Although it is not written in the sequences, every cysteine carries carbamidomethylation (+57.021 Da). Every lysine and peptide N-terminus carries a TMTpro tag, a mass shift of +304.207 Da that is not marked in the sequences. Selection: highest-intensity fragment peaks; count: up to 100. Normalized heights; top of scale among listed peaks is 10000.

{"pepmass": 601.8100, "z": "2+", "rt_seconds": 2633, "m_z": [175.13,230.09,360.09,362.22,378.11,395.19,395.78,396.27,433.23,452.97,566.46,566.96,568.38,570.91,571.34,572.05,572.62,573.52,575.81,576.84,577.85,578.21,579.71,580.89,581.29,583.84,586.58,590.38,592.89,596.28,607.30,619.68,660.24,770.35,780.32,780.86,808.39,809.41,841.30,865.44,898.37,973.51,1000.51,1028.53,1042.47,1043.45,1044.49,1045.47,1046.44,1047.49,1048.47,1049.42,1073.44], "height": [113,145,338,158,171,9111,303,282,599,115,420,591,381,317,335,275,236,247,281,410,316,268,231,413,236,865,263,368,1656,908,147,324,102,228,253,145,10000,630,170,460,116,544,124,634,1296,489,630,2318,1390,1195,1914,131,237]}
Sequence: GAYPDGYR, 99%
Modified residues: only the fixed ones
Chemical formula: C48[13C]7H80N12[15N]2O16
Theoretical neutral mass: 1201.6052 Da
Explained intensity: 57%
Backbone bonds with an ion: 6 of 7
From protein: non-specific serine/threonine protein kinase (KY5_8007c, A0A291QNH2)
Location: 642-649
Organism: Streptomyces formicae
Measured neutral mass: 1201.605 Da
Order not shown by the fragments: P4-D5
Peak labels: 175.13 is y1, 362.22 is b1, 395.19 is y3, 433.23 is b2, 568.38 is a3, 578.21 is b3-H2O, 592.89 is precursor-H2O²⁺, 596.28 is b3, 770.35 is y6, 808.39 is b5, 809.41 is b5 isotope, 865.44 is b6, 1028.53 is b7

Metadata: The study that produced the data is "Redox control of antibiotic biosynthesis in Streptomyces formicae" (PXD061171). Sample origin: Streptomyces formicae. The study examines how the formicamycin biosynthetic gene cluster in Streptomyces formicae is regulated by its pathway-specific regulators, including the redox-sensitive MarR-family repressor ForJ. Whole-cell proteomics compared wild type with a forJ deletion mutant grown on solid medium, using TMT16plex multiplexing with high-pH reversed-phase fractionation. Conditions of this sample: material: whole-cell biomass; medium: SFM agar; time: 5 days growth. Digested with trypsin. Instrument and fragmentation method: Orbitrap Eclipse, CID. Fragment m/z values are accurate only to about 0.5.